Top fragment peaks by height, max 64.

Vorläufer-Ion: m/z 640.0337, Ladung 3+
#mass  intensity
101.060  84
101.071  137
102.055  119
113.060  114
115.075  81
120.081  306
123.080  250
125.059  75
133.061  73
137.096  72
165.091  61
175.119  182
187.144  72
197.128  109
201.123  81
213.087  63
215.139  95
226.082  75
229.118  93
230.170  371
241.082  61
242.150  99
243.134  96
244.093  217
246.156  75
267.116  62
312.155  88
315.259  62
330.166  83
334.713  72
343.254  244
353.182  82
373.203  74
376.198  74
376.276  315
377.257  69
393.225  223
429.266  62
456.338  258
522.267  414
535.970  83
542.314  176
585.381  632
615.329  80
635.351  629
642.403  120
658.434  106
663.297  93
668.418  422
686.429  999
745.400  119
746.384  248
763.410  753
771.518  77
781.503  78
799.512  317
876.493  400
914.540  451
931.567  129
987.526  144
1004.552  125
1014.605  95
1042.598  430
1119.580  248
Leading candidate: [TMT6plex]-LLETIDQLQLEFAR
Confidence: high
Modifications: a TMT 6/10/11-plex tag on the N-terminus; Elemental formula: C84[13C]4H145N20[15N]O26; Mass error: +1.0 ppm; Bonds covered: 13 of 13; Protein: Alpha-actinin-3 (Actn3, O88990); Order not shown by the fragments: none
Ion assignments: 175.12 (y1), 246.16 (y2), 393.23 (y3), 522.27 (y4), 635.35 (y5), 763.41 (y6), 876.49 (y7), 1004.55 (y8), 1119.58 (y9), 343.25 (b1), 456.34 (b2), 585.38 (b3), 686.43 (b4), 799.51 (b5), 914.54 (b6), 1042.60 (b7), 376.20 (y3-NH3), 745.40 (y6-H2O), 746.38 (y6-NH3), 373.20 (y6-H2O^2), 987.53 (y8-NH3), 668.42 (b4-H2O), 781.50 (b5-H2O), 315.26 (a1), 658.43 (a4), 771.52 (a5), 1014.61 (a7), 187.14 (int. TI-CO), 197.13 (int. TI-H2O), 201.12 (int. ID-CO), 215.14 (int. TI), 229.12 (int. ID), 242.15 (int. QL), 243.13 (int. LE), 244.09 (int. DQ), 312.16 (int. TID-H2O), 330.17 (int. TID), 101.07 (Imm-Q), 102.06 (Imm-E), 120.08 (Imm-F), 230.17 (whole tag)

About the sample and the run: This one is from Mus musculus. The protein sample was treated with trypsin for digestion. For these measurements the instrument was Orbitrap Fusion Lumos.